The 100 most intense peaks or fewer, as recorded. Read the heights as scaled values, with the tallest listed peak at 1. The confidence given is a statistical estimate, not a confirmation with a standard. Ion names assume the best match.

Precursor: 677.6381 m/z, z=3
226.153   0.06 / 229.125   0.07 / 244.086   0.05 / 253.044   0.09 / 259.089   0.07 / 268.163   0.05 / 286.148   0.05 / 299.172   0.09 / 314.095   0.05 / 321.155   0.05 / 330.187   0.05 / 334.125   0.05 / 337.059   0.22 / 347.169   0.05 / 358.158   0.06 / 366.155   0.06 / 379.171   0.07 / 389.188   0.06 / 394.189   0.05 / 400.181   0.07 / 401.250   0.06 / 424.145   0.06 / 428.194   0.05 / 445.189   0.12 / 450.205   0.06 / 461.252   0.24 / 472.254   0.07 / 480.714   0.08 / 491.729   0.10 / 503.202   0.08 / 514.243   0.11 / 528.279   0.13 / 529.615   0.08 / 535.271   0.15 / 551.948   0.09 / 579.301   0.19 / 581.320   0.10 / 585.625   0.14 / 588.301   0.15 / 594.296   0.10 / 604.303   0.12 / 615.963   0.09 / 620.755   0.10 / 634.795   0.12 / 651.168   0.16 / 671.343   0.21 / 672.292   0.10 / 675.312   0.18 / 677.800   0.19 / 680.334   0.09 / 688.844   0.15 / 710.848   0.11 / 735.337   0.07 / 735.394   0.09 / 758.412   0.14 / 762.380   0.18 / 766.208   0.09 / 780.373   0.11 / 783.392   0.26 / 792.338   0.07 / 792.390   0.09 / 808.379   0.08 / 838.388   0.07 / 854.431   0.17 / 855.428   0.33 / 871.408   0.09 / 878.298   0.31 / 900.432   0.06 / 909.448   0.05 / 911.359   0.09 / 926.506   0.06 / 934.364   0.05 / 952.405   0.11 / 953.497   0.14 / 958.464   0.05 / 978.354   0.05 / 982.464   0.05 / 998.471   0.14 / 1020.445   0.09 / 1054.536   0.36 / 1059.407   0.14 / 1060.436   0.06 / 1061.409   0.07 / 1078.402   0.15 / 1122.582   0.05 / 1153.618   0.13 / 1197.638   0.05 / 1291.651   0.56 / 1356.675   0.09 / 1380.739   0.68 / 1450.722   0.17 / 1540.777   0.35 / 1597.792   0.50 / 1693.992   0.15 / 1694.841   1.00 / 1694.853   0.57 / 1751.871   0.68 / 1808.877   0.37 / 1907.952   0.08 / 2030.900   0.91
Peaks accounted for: 461.252 y3 +WQK | 783.392 y6 +HNA | 854.431 y7 +A | 953.497 y8 +V | 1054.536 y9 +T | 1153.618 y10 +V | 1380.739 y13 +GGL | 1540.777 y14 +C[Carbamidomethyl] | 1597.792 y15 +G | 1694.841 y16 +P | 1751.871 y17 +G | 1808.877 y18 +G | 337.059 b3 +C[Cysteinyl]GG | 651.168 b6 +PGC[Carbamidomethyl] | 878.298 b9 +GGL | 1078.402 b11 +VT | 762.380 y14-NH3²⁺ | 2030.900 parent
Proposed peptides:
1) C[Cysteinyl]GGPGC[Carbamidomethyl]GGLVTVAHNAWQK, 85%
2) anything else, 15%
Precursor mass error: +0.2 ppm
Explained intensity: 44%
Source protein: Laminin subunit beta-1 (LAMB1, P07942)
Position in protein: 1425-1443
Organism: Homo sapiens
Observed mass: 2029.892 Da
Residues the ladder does not order: G7-L9, H14-A16, W17-K19

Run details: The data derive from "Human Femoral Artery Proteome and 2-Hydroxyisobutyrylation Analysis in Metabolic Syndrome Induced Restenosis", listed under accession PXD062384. Sample organism: Homo sapiens. The peptides come from proteins digested with trypsin. The mass spectrometer was timsTOF Pro. The peak lists were processed by MaxQuant, which moves fragments of known charge to their 1+ m/z.